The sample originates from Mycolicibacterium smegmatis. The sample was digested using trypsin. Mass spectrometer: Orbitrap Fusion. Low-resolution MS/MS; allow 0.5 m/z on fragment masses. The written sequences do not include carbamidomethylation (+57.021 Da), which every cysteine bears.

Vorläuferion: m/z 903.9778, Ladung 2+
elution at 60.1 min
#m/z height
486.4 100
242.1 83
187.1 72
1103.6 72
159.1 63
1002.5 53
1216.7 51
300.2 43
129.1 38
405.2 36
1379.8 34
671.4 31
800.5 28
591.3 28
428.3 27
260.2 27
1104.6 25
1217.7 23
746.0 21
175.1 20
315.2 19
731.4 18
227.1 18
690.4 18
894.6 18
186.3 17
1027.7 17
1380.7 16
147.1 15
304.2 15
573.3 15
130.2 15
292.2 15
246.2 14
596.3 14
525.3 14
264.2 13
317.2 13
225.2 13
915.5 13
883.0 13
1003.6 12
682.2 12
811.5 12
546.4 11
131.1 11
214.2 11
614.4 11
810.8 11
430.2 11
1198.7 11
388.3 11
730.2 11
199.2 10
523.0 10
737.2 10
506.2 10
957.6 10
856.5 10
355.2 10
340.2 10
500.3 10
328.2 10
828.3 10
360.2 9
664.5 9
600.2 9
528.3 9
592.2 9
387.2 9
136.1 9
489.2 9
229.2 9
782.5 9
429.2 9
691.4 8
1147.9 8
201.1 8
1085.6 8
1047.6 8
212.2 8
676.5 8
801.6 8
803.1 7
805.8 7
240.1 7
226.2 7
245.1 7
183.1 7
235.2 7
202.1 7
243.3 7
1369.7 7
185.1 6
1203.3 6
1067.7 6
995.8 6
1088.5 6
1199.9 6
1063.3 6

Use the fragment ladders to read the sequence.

The precursor sits at m/z 903.9778 with charge 2+, so the neutral mass is 1805.941 Da.

Here is the y series, read from the C-terminus and starting from water plus a proton (19.018):
y1 147.1: +128.1 = K/Q
y2 260.2: +113.1 = L/I
y4 486.4: +226.2 = a gap that may be E + P, or L/I + L/I (this step gives no order)
y5 614.4: +128.0 = K/Q
y6 671.4: +57.0 = G
y7 800.5: +129.1 = E
y8 915.5: +115.0 = D
y9 1002.5: +87.0 = S
y10 1103.6: +101.1 = T
y11 1216.7: +113.1 = L/I
y12 1379.8: +163.1 = Y
Spacing between the final y ion and MH+: 427.1 = an open gap

b ladder, read from the N-terminal end, beginning with a proton (1.007):
b ion 187.1: +186.1 = a gap that may be W, or A + D, or E + G, or S + V (this step gives no order)
b ion 300.2: +113.1 = L/I
b ion 428.3: +128.1 = K/Q
b ion 591.3: +163.0 = Y

Partial sequence: {186.1}L(K/Q)YLTSDEG(K/Q){226.2}L(K/Q). L = Leu or Ile.

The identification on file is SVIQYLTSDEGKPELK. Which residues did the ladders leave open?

186.1 Da is SV, whose residues add up to 186.100.
226.2 Da is PE, whose residues add up to 226.095.
Whole peptide: calculated 1805.941 Da, measured 1805.941.

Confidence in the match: confident
Ions assigned: y1 = 147.1; y2 = 260.2; y4 = 486.4; y5 = 614.4; y6 = 671.4; y7 = 800.5; y8 = 915.5; y9 = 1002.5; y10 = 1103.6; y11 = 1216.7; y12 = 1379.8; y12++ = 690.4; b2 = 187.1; b3 = 300.2; b4 = 428.3; b5 = 591.3; y1-H2O = 129.1; y2-H2O = 242.1; y7-H2O = 782.5; y11-H2O = 1198.7; b5-H2O = 573.3; a2 = 159.1; a6 = 676.5; imm(Y) = 136.1; b4 13C = 429.2; b5 13C = 592.2; y7 13C = 801.6; y9 13C = 1003.6; y10 13C = 1104.6; y11-H2O 13C = 1199.9; y11 13C = 1217.7; y12 13C = 1380.7